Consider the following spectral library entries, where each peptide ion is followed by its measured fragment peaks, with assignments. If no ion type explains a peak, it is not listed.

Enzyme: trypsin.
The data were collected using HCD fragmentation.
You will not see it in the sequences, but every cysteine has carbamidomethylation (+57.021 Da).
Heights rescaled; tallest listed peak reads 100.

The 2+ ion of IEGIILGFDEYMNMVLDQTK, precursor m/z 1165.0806
199.180 12 internal-II-CO
215.139 12 a2
227.176 20 internal-II
243.135 40 b2
248.160 13 y2
284.198 20 internal-GII
300.156 100 b3
357.177 9 internal-LDQ
359.194 7 y3-NH3
376.219 11 y3
385.246 54 a4
395.228 12 b4-H2O
397.279 8 internal-GIIL
413.240 87 b4
491.250 25 y4
498.331 20 a5
526.325 34 b5
604.333 43 y5
703.403 15 y6
834.443 18 y7
948.491 18 y8
1079.522 20 y9
1242.587 12 y10
1371.622 11 y11
1486.667 25 y12
1633.727 20 y13
1690.751 65 y14
1803.846 29 y15
1916.912 11 y16
1917.911 18 y16 iso1
Confidence: very high, 99%

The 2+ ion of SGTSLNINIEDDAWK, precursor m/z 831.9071
159.092 20 imm. W
173.129 14 internal-SL-CO
183.112 12 internal-SL-H2O
200.139 21 internal-LN-CO
201.124 12 internal-SL
228.099 21 b3-H2O
228.135 55 internal-LN
246.109 18 b3
315.131 39 b4-H2O
333.144 11 b4
333.193 22 y2
404.230 20 y3
428.217 24 b5-H2O
519.259 25 y4
542.258 13 b6-H2O
634.287 22 y5
673.352 12 b7
745.324 8 y6-H2O
763.328 40 y6
876.411 27 y7
973.436 21 y8-NH3
990.453 100 y8
1103.537 48 y9
1200.550 11 y10-NH3
1217.581 66 y10
1330.672 21 y11
1417.701 10 y12
Confidence: very high, 99%

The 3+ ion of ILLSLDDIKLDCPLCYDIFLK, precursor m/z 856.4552
199.181 100 a2
201.124 13 internal-LS
227.176 79 b2
260.196 9 y2
344.147 10 internal-LDD
407.266 21 y3
431.178 14 internal-SLDD
439.129 10 internal-CYD
584.815 9 y9^2
798.444 9 y6
958.477 15 y7
1071.536 14 y8
1114.570 15 y18^2
1168.605 19 y9
1171.092 18 y19^2
1328.619 14 y10
1443.672 13 y11
1444.677 17 y11 iso1
1556.751 15 y12
1557.747 16 y12 iso1
Confidence: very high, 99%

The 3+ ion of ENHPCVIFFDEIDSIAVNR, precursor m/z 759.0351
175.119 16 y1
216.099 30 a2
226.083 13 b2-H2O
244.094 46 b2
289.163 12 y2
371.208 21 y3-NH3
388.231 21 y3
459.266 48 y4
572.355 20 y5
659.385 40 y6
737.303 18 b6
774.412 100 y7
850.380 43 b7
887.497 37 y8
997.455 25 b8
1016.523 17 y9
1131.575 17 y10
1388.609 22 b11
Confidence: very high, 99%